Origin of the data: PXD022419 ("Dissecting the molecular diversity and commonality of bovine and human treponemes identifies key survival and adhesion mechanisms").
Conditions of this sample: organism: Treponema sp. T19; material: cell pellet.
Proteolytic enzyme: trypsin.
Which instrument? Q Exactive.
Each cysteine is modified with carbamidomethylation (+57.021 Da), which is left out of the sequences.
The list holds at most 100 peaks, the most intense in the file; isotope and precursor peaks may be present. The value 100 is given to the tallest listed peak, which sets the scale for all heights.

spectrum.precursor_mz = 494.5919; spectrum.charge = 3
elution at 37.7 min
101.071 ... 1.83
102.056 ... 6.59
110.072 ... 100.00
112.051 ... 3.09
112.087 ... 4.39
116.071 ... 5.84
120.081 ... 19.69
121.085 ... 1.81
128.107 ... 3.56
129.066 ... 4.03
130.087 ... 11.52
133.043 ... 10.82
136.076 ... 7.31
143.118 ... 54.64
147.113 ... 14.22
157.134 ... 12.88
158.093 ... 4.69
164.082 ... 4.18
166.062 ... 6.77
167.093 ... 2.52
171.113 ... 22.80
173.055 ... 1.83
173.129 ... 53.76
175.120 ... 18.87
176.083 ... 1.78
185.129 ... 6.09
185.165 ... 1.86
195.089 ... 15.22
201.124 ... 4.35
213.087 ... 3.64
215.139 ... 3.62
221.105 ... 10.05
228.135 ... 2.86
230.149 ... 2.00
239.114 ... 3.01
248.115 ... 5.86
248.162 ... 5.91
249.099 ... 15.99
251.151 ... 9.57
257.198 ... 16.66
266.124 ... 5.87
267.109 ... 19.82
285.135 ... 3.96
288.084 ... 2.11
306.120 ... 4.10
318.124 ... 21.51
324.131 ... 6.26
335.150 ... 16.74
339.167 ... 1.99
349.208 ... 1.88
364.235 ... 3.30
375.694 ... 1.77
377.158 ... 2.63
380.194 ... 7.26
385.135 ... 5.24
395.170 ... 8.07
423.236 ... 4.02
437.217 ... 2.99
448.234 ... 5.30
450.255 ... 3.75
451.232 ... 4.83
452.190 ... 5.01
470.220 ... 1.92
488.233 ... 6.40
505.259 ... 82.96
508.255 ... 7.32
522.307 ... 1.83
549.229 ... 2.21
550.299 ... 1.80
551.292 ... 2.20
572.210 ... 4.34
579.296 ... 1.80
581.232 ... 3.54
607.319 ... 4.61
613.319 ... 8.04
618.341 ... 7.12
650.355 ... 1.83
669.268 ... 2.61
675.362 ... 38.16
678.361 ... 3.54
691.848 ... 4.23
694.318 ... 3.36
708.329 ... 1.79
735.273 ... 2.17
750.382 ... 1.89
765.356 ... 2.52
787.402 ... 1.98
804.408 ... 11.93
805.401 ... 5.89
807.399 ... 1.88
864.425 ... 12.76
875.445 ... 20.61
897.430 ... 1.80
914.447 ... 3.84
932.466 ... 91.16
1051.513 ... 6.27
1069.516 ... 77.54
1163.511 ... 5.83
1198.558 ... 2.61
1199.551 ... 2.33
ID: VAIEHGAEGIGLCR
Confidence: confident
Alternative assignments: none in contention
Modifications: only the fixed ones | Chemical formula: C62H104N20O20S | Calculated mass: 1480.7456 Da | Precursor error: +5.5 ppm | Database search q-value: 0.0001 | Protein match: Pyruvate, phosphate dikinase (HMPREF9195_01459, A0AA87NQM2) | Observed mass: 1480.754 Da | Residues the ladder does not order: none
Peak annotations: 175.12: y1; 335.15: y2; 448.23: y3; 505.26: y4; 618.34: y5; 675.36: y6; 804.41: y7; 875.45: y8; 932.47: y9; 1069.52: y10; 1198.56: y11; 691.85: y13^2; 171.11: b2; 550.30: b5; 607.32: b6; 678.36: b7; 807.40: b8; 864.43: b9; 158.09: y1-NH3; 318.12: y2-NH3; 488.23: y4-NH3; 914.45: y9-H2O; 1051.51: y10-H2O; 143.12: a2; 522.31: a5; 101.07: internal GA-CO; 129.07: internal GA; 157.13: internal AI-CO; 167.09: internal HG-CO; 185.13: internal AI; 195.09: internal HG; 228.14: internal GIG; 239.11: internal EH-CO; 249.10: internal EH-H2O; 266.12: internal HGA; 267.11: internal EH; 306.12: internal EHG-H2O; 324.13: internal EHG; 380.19: internal IEH; 395.17: internal EHGA; 437.22: internal IEHG; 451.23: internal AIEH; 102.06: imm(E); 110.07: imm(H); 112.09: imm(R-NH3); 133.04: imm(C(cam))